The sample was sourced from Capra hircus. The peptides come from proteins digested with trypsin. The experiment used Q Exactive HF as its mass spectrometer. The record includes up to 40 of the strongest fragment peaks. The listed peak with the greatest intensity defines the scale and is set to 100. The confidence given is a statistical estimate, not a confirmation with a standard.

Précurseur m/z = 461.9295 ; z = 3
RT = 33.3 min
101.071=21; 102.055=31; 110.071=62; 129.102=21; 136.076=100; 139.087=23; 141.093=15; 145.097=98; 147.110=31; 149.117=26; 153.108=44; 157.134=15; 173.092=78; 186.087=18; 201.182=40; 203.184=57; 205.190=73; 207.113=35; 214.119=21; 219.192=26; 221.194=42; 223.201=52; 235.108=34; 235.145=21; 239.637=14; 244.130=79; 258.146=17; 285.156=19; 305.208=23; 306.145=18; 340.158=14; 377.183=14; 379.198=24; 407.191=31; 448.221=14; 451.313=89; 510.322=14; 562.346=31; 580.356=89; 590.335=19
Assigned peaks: 451.313 -> y(1), 580.356 -> y(2), 173.092 -> b(2), 244.130 -> b(3), 407.191 -> b(4), 562.346 -> y(2)-H2O, 145.097 -> a(2), 379.198 -> a(4), 285.156 -> int VNA, 306.145 -> int AAY, 377.183 -> int YVN, 448.221 -> int AYVN, 102.055 -> imm. E, 136.076 -> imm. Y
Likeliest peptide: TAAYVNAIEK(+304.21) (confidence 0.99)
Calculated monoisotopic mass: 1382.7712 Da | Precursor mass error: -3.3 ppm | Bonds covered: 5 of 9 | Precursor neutral mass: 1382.767 Da | Order not shown by the fragments: T1-A2, V5-I8